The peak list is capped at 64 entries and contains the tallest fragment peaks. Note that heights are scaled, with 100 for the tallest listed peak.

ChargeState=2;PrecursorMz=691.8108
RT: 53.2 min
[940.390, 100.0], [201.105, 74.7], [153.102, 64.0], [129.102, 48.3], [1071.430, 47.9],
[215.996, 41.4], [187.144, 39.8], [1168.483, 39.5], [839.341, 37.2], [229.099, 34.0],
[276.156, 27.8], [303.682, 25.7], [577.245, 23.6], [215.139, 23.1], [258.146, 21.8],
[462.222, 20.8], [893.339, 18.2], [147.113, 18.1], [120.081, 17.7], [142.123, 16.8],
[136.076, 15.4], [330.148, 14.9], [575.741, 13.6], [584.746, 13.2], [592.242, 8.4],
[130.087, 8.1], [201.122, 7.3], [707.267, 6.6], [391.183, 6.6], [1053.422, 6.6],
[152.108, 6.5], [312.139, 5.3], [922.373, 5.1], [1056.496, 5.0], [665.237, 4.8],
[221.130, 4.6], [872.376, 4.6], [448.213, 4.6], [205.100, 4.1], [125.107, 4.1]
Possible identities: {"LTPMTFDDADEK": "very strong, 99%"}
Chemical formula: C59H91N13O23S | Calculated monoisotopic mass: 1381.6071 Da | Intensity explained: 74% | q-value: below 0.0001 | Stretches of unproven order: L1-T2, F6-D7
Labelled peaks: {"imm(F)": 120.08, "y1-H2O": 129.10, "y1-NH3": 130.09, "y1": 147.11, "a2": 187.14, "int(PM-CO)": 201.11, "b2": 215.14, "int(PM)": 229.10, "y2-H2O": 258.15, "y2": 276.16, "int(TPM-H2O)": 312.14, "int(TPM)": 330.15, "y3": 391.18, "y4": 462.22, "y10-H2O++": 575.74, "y5": 577.25, "y10++": 584.75, "int(PMTFD)": 592.24, "int(PMTFDD)": 707.27, "y7": 839.34, "y8-H2O": 922.37, "y8": 940.39, "y9-H2O": 1053.42, "y9": 1071.43, "y10": 1168.48}

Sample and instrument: Derived from Streptococcus mutans serotype C. The sample: material: cytoplasmic membrane; medium: Terleckyj defined medium; genotype: wild type. Digestion of the proteins employed trypsin. Data were collected on Q Exactive HF.